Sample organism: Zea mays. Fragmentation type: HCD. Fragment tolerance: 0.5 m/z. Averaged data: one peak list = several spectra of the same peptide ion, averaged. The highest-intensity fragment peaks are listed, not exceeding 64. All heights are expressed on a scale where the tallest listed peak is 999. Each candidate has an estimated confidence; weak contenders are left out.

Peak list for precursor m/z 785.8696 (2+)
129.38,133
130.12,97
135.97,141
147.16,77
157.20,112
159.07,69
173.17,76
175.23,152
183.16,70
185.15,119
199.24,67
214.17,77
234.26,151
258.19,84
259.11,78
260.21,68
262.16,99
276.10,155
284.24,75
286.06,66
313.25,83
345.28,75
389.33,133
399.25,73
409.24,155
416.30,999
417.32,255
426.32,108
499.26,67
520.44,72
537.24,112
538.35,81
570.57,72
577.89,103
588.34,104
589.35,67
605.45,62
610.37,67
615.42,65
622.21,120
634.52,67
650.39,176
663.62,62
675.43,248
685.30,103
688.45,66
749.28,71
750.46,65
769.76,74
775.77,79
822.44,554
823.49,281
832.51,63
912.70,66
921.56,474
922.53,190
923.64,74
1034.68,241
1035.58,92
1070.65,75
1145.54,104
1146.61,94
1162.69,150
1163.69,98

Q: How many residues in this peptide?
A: 14 amino acid residues.

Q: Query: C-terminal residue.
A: That is arginine (R).

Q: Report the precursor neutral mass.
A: First m/z − 1.00728, then × 2: 1569.725 Da.

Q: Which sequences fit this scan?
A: NFM(+15.99)QLVFSGDPSGR
P(correct): 0.99
Other possibilities: n/a

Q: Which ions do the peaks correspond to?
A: 416.30 [y4], 822.44 [y8], 921.56 [y9], 823.49 [y8 iso1], 417.32 [y4 iso1], 675.43 [y7], 1034.68 [y10], 922.53 [y9 iso1], 650.39 [b5], 409.24 [b3], 175.23 [y1], 234.26 [a2], 1162.69 [y11], 157.20 [y1-H2O], 537.24 [b4], 588.34 [y6], 262.16 [b2], 1163.69 [y11 iso1], 1035.58 [y10 iso1], 214.17 [y2-H2O], 399.25 [y4-NH3]

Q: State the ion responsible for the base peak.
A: Assignment for m/z 416.30: y4, i.e. the last 4 residues (PSGR), charge 1+.

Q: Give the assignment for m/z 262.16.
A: The identity of the m/z 262.16 peak is b2: the first 2 residues (NF), charge 1+.

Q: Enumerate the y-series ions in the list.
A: y1, y4, y6, y7, y8, y9, y10 and y11.

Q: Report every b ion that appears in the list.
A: b2, b3, b4 and b5.